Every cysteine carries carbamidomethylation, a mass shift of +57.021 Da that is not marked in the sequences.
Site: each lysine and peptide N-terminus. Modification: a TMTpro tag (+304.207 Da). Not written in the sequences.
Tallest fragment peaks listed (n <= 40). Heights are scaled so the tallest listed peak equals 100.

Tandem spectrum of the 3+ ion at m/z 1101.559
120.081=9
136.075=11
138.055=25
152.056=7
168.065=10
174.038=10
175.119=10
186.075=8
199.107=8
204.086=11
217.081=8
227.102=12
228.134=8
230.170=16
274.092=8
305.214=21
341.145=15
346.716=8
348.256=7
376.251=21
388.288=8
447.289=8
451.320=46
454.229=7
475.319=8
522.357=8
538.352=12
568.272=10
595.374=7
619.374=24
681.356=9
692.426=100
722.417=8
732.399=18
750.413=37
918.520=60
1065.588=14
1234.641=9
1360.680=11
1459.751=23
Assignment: AVGSMPTAGSAGS(+79.97)VPENLNLFPEPGSK
Probability: 80%
Competing matches: AVGSMPT(+79.97)AGSAGSVPENLNLFPEPGSK - 10%; AVGSMPTAGS(+79.97)AGSVPENLNLFPEPGSK - 10%
Organism: Mus musculus
Identified fragments (best match): 451.320 y1 +K, 538.352 y2 +S, 595.374 y3 +G, 692.426 y4 +P, 346.716 y4++, 918.520 y6 +PE, 1065.588 y7 +F, 376.251 b1 +A, 475.319 b2 +V, 619.374 b4 +GS, 750.413 b5 +M, 1234.641 b11, 732.399 b5-H2O, 1360.680 b13-H3PO4, 1459.751 b14-H3PO4, 348.256 a1, 722.417 a5, 199.107 int PT, 227.102 int PE, 228.134 int NL, 341.145 int PEN, 454.229 int PENL, 568.272 int PENLN, 681.356 int PENLNL, 120.081 Imm-F, 305.214 tag ion

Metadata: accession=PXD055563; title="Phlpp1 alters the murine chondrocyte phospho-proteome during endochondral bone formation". This sample is of Mus musculus origin. The peptides come from proteins digested with trypsin. Tandem mass spectra were obtained on Orbitrap Fusion Lumos.